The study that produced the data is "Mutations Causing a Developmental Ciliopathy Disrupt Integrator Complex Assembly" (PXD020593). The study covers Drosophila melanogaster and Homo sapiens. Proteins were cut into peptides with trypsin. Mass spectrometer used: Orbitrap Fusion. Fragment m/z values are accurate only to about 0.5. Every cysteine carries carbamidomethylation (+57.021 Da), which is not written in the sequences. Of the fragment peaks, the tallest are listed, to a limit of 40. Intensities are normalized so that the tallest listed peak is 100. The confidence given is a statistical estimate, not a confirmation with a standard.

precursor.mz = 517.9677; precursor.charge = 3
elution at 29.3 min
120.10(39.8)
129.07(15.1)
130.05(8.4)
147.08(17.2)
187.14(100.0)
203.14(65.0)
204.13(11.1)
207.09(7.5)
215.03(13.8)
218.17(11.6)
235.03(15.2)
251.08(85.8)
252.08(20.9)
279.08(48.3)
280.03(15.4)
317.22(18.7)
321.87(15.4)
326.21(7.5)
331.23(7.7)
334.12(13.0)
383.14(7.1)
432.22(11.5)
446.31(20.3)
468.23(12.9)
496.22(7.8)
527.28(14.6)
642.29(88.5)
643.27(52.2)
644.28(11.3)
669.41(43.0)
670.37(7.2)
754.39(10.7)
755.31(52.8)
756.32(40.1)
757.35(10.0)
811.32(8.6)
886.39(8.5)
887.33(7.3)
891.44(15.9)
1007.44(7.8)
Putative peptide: DVSFVIHNLPVIAK [99%]
Mods: none
Calculated mass: 1550.8821 Da
Share of listed intensity explained: 33%
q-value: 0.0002
Neutral mass: 1550.881 Da
Order taken from the database: D1-V2, S3-I6, N8-L9, P10-V11
Peak identities: 147.08 [y1+], 218.17 [y2+], 331.23 [y3+], 527.28 [y5+], 754.39 [y7+], 891.44 [y8+], 446.31 [y8++], 669.41 [y12++], 215.03 [b2+], 129.07 [y1-H2O+], 1007.44 [b9-H2O+], 187.14 [a2+], 120.10 [imm. F]